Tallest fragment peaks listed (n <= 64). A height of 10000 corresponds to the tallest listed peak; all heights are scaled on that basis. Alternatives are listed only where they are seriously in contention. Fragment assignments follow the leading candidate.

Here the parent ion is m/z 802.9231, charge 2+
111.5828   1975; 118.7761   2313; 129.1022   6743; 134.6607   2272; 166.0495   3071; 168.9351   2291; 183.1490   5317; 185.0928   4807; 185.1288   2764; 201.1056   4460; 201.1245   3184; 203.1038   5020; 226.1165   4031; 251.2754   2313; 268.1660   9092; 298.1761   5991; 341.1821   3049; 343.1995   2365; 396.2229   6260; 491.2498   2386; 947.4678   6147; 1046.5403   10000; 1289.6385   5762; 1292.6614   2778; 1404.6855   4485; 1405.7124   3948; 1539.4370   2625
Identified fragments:
  491.2498 y4
  947.4678 y8
  1046.5403 y9 +V
  1289.6385 y12 +SGV
  203.1038 b2 +TT
  129.1022 y1-H2O
  185.0928 b2-H2O
  298.1761 b3-H2O
  343.1995 internal-SGVV
Best candidate: TTLSGVVIDIDDQTK (prob. 0.90)
Modified residues: none
Elemental formula: C68H117N17O27
Calculated mass: 1603.8305 Da
Matched intensity: 43%
Bonds covered: 5 of 14
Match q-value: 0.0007
Protein's organism: Bacillus subtilis
Measured neutral mass: 1603.832 Da

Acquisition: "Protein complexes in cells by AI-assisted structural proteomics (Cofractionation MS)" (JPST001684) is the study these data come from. The material is from Bacillus subtilis subsp. subtilis str. 168. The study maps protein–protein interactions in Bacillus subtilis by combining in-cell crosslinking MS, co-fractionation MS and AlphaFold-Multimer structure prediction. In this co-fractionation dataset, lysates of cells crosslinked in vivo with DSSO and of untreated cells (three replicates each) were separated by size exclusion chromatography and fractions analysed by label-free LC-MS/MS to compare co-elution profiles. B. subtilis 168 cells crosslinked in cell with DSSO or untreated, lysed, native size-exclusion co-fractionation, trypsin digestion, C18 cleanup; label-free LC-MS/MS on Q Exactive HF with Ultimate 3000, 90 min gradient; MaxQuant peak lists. Sample conditions: strain: 168. For digestion, trypsin was used.